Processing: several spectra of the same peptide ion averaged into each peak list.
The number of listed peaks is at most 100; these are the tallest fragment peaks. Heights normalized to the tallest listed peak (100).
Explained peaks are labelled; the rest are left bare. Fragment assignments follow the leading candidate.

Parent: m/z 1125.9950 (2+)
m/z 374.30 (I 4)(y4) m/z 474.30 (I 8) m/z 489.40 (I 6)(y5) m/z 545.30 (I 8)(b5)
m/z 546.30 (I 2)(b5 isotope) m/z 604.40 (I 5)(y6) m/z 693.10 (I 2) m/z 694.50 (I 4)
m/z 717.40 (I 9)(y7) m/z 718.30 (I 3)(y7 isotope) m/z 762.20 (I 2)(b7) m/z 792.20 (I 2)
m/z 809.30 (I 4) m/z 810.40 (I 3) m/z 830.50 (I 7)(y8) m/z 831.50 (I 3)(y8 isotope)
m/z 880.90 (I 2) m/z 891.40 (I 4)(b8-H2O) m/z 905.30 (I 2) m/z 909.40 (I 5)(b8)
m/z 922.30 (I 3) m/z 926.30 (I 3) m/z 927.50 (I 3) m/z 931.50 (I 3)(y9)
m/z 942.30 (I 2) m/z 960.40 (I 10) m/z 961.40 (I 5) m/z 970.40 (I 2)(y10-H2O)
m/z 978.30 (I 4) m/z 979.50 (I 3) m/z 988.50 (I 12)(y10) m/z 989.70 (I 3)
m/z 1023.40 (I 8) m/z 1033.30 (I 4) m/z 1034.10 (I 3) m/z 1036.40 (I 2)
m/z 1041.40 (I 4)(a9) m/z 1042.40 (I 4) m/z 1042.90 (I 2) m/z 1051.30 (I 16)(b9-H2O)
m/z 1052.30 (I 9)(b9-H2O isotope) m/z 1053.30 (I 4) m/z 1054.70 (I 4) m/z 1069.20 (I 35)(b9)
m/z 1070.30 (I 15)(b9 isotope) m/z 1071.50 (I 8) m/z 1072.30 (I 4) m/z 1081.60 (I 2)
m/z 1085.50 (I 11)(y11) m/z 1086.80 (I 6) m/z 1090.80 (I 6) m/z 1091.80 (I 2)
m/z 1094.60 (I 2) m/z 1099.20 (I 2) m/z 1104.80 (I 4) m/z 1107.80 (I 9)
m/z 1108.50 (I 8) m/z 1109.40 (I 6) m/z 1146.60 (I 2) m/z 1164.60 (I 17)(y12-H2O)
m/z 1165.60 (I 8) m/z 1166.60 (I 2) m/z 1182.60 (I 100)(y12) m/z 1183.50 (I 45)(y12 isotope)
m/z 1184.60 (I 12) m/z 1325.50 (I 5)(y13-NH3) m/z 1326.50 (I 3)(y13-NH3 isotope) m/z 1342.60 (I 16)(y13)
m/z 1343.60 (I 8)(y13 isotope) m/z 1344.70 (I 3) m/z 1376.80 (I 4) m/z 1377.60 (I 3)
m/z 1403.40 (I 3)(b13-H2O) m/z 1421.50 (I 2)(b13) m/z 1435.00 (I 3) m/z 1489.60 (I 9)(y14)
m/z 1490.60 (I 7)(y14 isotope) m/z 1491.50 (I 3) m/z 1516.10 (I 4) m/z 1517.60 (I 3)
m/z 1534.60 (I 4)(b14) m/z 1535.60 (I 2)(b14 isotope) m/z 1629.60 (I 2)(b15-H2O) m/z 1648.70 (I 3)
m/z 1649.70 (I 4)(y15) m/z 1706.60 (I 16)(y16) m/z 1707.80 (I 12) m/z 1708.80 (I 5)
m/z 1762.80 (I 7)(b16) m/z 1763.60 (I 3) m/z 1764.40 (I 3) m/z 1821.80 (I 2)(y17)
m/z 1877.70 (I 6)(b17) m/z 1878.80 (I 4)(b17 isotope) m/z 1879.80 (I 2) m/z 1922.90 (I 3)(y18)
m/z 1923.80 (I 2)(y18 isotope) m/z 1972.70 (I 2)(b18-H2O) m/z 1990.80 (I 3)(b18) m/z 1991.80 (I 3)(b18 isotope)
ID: APC(cam)TDGC(cam)FC(cam)PPGTILDDLGGK
Confidence: near certain
Alternatives: none
Cleavages seen: 16 of 20 | Organism: Gallus gallus | Order taken from the database: A1-C3, G19-K21

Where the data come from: Origin (species): Gallus gallus. The method of fragmentation was CID. Fragment m/z values are accurate only to about 0.5.